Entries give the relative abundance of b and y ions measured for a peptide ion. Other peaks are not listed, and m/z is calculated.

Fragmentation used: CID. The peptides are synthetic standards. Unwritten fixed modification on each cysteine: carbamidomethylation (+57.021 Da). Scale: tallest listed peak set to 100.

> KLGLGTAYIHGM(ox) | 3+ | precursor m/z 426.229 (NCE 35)
150.108|6.67 b3^2
166.053|5.00 y1
223.075|6.67 y2
237.112|10.00 y4^2
242.186|3.33 b2
285.684|5.00 b6^2
299.208|5.00 b3
318.644|56.69 y5^2
321.203|20.00 b7^2
354.163|25.00 y6^2
360.134|16.66 y3
402.734|18.33 b8^2
404.687|18.33 y7^2
412.292|13.33 b4
459.276|6.67 b9^2
469.313|6.67 b5
473.218|89.99 y4
489.739|3.33 y9^2
518.250|11.66 y10^2
527.806|5.00 b10^2
556.317|11.66 b11^2
570.361|11.66 b6
574.792|8.33 y11^2
636.281|100.00 y5
641.398|18.33 b7
707.318|8.33 y6
804.461|1.67 b8

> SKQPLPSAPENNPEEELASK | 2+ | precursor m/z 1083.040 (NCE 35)
305.182|1.00 y3
344.193|6.00 b3
418.266|6.00 y4
441.246|1.00 b4
518.277|2.00 b10^2
547.309|5.00 y5
554.330|21.00 b5
651.382|2.00 b6
676.351|6.00 y6
678.818|6.00 y12^2
680.846|3.00 b13^2
714.336|4.00 y13^2
738.414|5.00 b7
805.394|1.00 y7
806.378|54.98 y15^2
809.452|26.00 b8
862.921|5.00 y16^2
874.410|1.00 b16^2
902.447|25.00 y8
911.447|39.99 y17^2
930.952|2.00 b17^2
966.471|33.01 b18^2
975.476|16.00 y18^2
1009.987|4.00 b19^2
1016.490|9.00 y9
1035.547|9.00 b10
1039.524|3.00 y19^2
1130.532|12.00 y10
1149.590|4.00 b11
1259.575|2.00 y11
1263.633|12.00 b12
1356.628|99.02 y12
1360.686|2.00 b13
1427.665|16.00 y13
1489.728|5.00 b14
1514.697|8.00 y14
1611.750|100.00 y15
1618.771|5.00 b15
1724.834|3.00 y16
1747.813|4.00 b16
1821.886|32.01 y17
1860.897|5.00 b17
1931.935|3.00 b18

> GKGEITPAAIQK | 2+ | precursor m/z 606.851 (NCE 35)
186.124|11.00 b2
243.145|2.00 b3
275.171|7.00 y2
314.195|1.00 y6^2
372.188|13.00 b4
388.255|8.00 y3
413.227|2.00 b9^2
459.293|7.00 y4
469.769|1.00 b10^2
485.272|30.00 b5
530.330|3.00 y5
533.798|2.00 b11^2
578.340|7.00 y11^2
586.320|30.00 b6
627.382|83.98 y6
728.430|100.00 y7
754.409|5.00 b8
825.446|15.00 b9
841.514|60.99 y8
938.531|25.00 b10
970.557|18.01 y9
1027.578|98.00 y10
1066.589|16.00 b11

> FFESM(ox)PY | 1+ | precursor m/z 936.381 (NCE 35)
279.134|4.00 y2
295.144|3.00 b2
424.187|7.00 b3
426.169|6.00 y3
511.219|16.00 b4
513.201|5.00 y4
642.244|3.00 y5
658.254|100.00 b5
755.307|3.00 b6